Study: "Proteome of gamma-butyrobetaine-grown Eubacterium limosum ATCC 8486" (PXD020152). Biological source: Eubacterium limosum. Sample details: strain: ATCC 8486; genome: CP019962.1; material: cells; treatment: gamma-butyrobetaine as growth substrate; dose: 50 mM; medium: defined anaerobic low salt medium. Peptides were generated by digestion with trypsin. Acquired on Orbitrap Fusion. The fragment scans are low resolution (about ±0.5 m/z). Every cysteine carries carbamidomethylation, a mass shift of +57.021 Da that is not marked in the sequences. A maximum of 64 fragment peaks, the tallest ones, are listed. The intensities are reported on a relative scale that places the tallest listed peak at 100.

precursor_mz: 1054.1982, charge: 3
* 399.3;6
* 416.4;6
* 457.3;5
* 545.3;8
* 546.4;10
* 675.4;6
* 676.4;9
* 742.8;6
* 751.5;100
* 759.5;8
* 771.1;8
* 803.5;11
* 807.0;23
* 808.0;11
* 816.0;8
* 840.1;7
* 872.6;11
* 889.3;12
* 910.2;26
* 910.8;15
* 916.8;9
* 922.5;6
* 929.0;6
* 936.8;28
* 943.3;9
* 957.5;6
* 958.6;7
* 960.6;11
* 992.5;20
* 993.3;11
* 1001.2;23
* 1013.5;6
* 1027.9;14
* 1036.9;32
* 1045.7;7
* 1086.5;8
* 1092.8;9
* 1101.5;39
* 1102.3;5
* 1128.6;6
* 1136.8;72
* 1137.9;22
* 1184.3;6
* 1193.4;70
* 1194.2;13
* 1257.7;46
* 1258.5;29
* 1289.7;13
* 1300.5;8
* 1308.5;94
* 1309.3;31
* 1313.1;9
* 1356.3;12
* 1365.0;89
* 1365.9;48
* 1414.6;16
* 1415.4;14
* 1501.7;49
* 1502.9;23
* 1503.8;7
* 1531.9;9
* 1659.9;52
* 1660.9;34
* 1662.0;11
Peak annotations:
* 416.4 = y3
* 545.3 = y4
* 803.5 = y6
* 1045.7 = y8
* 1501.7 = y12
* 751.5 = y12++
* 816.0 = y13++
* 936.8 = y15++
* 1001.2 = y16++
* 1036.9 = y17++
* 1101.5 = y18++
* 1136.8 = y19++
* 1193.4 = y20++
* 1257.7 = y21++
* 1365.0 = y23++
* 910.2 = y23+++
* 1414.6 = y24++
* 943.3 = y24+++
* 546.4 = b5
* 889.3 = b8
* 960.6 = b9
* 1289.7 = b12
* 1659.9 = b15
* 399.3 = y3-NH3
* 807.0 = y13-H2O++
* 1184.3 = y20-H2O++
* 872.6 = y14++ or y22+++
* 1308.5 = y22++ or b23++
* 1502.9 = y12 isotope
* 1660.9 = b15 isotope
Best match: ADFVLTEIAEAEKLEPTEEELEEEIKR
Probability: 99%
Theoretical neutral mass: 3159.5711 Da
Explained intensity: 70%
Protein: Trigger factor (tig, A0ABT5UNS9)
Location: 358-384
Protein's organism: Eubacterium limosum
Order taken from the database: A1-F3, K13-L14, P16-E19, E20-L21, I25-R27